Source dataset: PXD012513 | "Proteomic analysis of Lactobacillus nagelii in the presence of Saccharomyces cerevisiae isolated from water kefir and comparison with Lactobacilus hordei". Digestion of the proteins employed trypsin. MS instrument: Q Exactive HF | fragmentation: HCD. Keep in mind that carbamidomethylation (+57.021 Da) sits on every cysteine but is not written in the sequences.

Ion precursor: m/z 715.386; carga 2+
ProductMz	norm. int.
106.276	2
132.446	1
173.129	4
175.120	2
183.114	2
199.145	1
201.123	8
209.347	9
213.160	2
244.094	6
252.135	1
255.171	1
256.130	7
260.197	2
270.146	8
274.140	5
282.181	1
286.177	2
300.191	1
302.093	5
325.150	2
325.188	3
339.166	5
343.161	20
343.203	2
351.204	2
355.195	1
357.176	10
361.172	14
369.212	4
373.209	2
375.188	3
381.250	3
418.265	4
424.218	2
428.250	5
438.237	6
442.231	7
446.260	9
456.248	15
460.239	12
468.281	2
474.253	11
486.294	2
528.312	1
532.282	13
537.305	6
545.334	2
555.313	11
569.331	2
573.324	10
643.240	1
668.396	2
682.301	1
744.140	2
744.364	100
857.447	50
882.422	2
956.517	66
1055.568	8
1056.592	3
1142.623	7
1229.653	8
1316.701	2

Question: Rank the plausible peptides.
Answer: ISSSVVLPDNAATR (confident, 99%)

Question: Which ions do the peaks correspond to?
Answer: a2 at 173.129, y1 at 175.120, b2-18 at 183.114, int. VV at 199.145, b2 at 201.123, int. VL at 213.160, int. SSV-18 at 256.130, b3-18 at 270.146, int. SSV at 274.140, int. SVV at 286.177, b4-18 at 357.176, int. SSSV at 361.172, int. SSVV at 373.209, b4 at 375.188, a5 at 446.260, b5-18 at 456.248, b5 at 474.253, y5 at 532.282, b6-18 at 555.313, b6 at 573.324, b7-18 at 668.396, y7 at 744.364, y8 at 857.447, y9 at 956.517, y10 at 1055.568, y11 at 1142.623, y12 at 1229.653, y13 at 1316.701

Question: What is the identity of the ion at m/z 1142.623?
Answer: The peak at m/z 1142.623 belongs to y11, i.e. the last 11 residues (SVVLPDNAATR), charge 1+.

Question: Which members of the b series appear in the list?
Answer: b2, b4, b5 and b6.

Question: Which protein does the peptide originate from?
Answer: Large ribosomal subunit protein uL30 (rpmD, A0A3Q8CC62, Liquorilactobacillus hordei), residues 31 to 44.

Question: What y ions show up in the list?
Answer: y1, y5, y7, y8, y9, y10, y11, y12 and y13.